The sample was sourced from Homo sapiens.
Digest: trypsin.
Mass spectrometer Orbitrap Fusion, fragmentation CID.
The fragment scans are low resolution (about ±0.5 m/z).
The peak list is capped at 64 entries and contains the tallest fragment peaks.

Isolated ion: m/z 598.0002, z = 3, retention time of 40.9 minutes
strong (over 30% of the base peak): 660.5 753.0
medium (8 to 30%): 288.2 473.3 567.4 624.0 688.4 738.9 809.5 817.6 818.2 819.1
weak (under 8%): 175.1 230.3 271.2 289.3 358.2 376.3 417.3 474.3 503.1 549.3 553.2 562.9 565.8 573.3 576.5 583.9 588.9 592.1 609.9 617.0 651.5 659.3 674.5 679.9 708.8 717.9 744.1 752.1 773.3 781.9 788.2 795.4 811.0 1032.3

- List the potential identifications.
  {"[+229.1629]-QDSSK[+229.1629]ELEELR": "very high"}

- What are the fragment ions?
  271.2 -> y2-NH3 | 288.2 -> y2 | 358.2 -> b1 | 417.3 -> y3 | 473.3 -> b2 | 474.3 -> b2 M+1 | 503.1 -> b5 2+ | 567.4 -> b6 2+ | 592.1 -> parent-H2O 3+ | 624.0 -> b7 2+ | 659.3 -> y5 | 660.5 -> y9 2+ | 688.4 -> b8 2+ | 717.9 -> y10 2+ | 744.1 -> b9-H2O 2+ | 753.0 -> b9 2+ | 809.5 -> b10 2+

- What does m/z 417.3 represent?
  That's y3 at m/z 417.3, in other words the last 3 residues (ELR), charge 1+.

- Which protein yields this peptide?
  Spliceosome associated factor 3, U4/U6 recycling protein (SART3, Q15020), residues 436 to 446.